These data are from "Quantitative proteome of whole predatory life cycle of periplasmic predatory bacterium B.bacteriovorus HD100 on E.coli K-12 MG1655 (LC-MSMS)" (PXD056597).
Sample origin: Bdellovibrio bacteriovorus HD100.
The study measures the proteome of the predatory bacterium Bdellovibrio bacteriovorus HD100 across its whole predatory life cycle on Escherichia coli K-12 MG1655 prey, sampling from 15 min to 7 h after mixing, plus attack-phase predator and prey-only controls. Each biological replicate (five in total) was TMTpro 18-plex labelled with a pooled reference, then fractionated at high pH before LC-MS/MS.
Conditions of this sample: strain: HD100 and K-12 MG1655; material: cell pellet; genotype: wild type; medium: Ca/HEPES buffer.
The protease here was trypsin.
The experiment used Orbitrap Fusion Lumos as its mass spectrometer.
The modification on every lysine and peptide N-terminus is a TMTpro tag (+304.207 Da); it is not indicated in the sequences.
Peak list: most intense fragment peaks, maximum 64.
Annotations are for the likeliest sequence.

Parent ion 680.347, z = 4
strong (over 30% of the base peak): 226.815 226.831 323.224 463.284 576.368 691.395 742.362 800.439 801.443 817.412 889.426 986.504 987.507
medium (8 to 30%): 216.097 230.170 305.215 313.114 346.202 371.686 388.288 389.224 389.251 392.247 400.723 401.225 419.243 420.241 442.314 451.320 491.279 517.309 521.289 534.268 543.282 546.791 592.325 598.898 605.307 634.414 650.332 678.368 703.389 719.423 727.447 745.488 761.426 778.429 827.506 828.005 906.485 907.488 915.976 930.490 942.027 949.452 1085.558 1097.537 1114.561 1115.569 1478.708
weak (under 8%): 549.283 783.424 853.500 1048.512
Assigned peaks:
y3 +IMR: 419.243
y4 +D: 534.268
y5 +A: 605.307
y6 +H: 742.362
y6++: 371.686
y7 +F: 889.426
y9 +PV: 1085.558
y9++: 543.282
b1 +D: 420.241
b2 +T: 521.289
b3 +E: 650.332
b7++: 678.368
b9++ +YD: 817.412
a1: 392.247
tag ion: 305.215
Potential peptides: {"DTEEGSKYDPVFHADIMR": "99%"}
Mods: only the fixed ones; Formula: C107[13C]14H186N26[15N]4O38S; Intensity explained: 23%; Cleavages seen: 10 of 17; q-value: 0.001; Protein: Adventurous gliding motility protein U (Bd0417, Q6MQP3); Residues: 224-241; Taxon: Bdellovibrio bacteriovorus; Neutral mass: 2717.359 Da; Stretches of unproven order: E4-K7, Y8-D9, P10-V11, I16-R18